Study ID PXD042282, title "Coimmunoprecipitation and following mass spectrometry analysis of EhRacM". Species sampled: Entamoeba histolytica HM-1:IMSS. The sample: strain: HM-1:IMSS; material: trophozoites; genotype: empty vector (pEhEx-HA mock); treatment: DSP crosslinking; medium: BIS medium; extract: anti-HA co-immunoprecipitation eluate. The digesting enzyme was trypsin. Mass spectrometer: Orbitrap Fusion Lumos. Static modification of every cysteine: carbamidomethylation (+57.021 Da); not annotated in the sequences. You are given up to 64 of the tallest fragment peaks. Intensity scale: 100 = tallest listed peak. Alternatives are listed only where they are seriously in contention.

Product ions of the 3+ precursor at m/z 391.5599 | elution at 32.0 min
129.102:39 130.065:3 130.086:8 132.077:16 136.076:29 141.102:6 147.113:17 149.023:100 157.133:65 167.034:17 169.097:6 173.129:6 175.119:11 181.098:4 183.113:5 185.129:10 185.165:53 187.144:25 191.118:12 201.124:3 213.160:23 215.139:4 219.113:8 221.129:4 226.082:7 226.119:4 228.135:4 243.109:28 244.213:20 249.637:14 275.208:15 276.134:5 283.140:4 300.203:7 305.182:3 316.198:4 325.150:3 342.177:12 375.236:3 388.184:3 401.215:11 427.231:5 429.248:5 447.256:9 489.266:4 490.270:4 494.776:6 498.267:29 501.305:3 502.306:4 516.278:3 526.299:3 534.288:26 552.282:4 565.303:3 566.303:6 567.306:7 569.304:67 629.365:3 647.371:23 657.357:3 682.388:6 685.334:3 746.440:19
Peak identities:
147.11 → y1
275.21 → y2
447.26 → y4
534.29 → y5
647.37 → y6
746.44 → y7
494.78 → y9^2
185.13 → b2
427.23 → b4
526.30 → b5
129.10 → y1-18
130.09 → y1-17
429.25 → y4-18
516.28 → y5-18
629.37 → y6-18
157.13 → a2
342.18 → NQV internal
388.18 → SGDK internal
Suggested sequence: AINQVLSGDKK (high)
Modifications: none | Calculated mass: 1171.6561 Da | Explained intensity: 31% | Organism: Entamoeba histolytica | Stretches of unproven order: A1-I2, N3-Q4, G8-D9
Probably mixed in: VIAPPER, 2+, precursor 391.23. Ions: y1 175.12, b2 213.16, y3 401.22, y4 498.27, y5 569.30, y6 682.39